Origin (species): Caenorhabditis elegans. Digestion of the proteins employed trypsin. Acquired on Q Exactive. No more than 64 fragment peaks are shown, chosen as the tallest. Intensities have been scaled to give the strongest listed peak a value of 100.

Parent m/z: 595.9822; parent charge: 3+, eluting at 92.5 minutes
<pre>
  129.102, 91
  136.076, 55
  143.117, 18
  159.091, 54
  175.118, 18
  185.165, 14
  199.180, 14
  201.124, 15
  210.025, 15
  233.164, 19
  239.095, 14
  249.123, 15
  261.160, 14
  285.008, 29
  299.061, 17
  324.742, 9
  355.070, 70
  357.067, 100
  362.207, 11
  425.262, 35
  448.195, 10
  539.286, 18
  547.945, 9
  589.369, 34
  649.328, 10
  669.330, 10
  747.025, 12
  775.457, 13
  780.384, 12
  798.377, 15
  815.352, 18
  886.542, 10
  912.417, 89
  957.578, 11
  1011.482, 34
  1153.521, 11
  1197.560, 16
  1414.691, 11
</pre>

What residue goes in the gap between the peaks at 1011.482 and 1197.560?
With a residue mass of 186.079, tryptophan (W) matches the gap of 186.078.

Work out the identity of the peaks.
175.118 -> y1 +R | 425.262 -> y3 +HL | 669.330 -> y5 +ED | 798.377 -> y6 +E | 912.417 -> y7 +N | 1011.482 -> y8 +V | 1197.560 -> y9 +W | 589.369 -> b5 | 448.195 -> y7-NH3 2+ | 362.207 -> int(TFL) | 159.091 -> W immonium

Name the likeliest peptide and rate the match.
{"KTFLVWVNEEDHLR": 0.99}

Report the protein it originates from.
Probable arginine kinase ZC434.8 (ZC434.8, Q27535), residues 220 to 233.

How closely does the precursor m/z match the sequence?
The calculated m/z is 595.9809, so the error is +2.1 ppm.

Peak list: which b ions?
b5.